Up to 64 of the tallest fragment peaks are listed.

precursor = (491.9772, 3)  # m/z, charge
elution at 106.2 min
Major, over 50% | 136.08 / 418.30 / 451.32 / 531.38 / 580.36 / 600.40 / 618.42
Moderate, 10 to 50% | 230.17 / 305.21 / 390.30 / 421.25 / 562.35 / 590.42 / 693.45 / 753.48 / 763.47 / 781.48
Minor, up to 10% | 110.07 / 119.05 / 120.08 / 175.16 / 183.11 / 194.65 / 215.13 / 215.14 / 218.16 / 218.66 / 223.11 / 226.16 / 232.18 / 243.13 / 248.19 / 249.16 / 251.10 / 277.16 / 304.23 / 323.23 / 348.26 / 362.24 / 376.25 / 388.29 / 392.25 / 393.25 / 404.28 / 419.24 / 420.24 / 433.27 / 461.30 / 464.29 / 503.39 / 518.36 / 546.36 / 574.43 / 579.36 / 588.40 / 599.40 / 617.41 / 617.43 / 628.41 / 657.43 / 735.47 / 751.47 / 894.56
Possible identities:
* [+304.2071]-LLSYLEK[+304.2071] 0.45
* [+304.2071]-ILSYLEK[+304.2071] 0.45
The I/L forms fit the peaks equally well.
Annotation (best match):
* 136.08 = imm(Y)
* 215.14 = internal LE-28
* 223.11 = internal SY-28
* 226.16 = y1^2+
* 243.13 = internal LE
* 249.16 = internal YL-28
* 251.10 = internal SY
* 277.16 = internal YL
* 305.21 = cleaved tag
* 390.30 = a1
* 418.30 = b1
* 420.24 = y4-17^2+
* 451.32 = y1
* 503.39 = a2
* 531.38 = b2
* 562.35 = y2-18
* 580.36 = y2
* 590.42 = a3
* 600.40 = b3-18
* 618.42 = b3
* 693.45 = y3
* 753.48 = a4
* 763.47 = b4-18
* 781.48 = b4
* 894.56 = b5

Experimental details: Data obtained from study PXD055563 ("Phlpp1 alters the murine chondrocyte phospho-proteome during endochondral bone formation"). The sample was sourced from Mus musculus. The sample: material: chondrocytes; extract: total protein (unenriched); fraction: 08. The sample was digested using trypsin. The measurements were made on Orbitrap Fusion Lumos.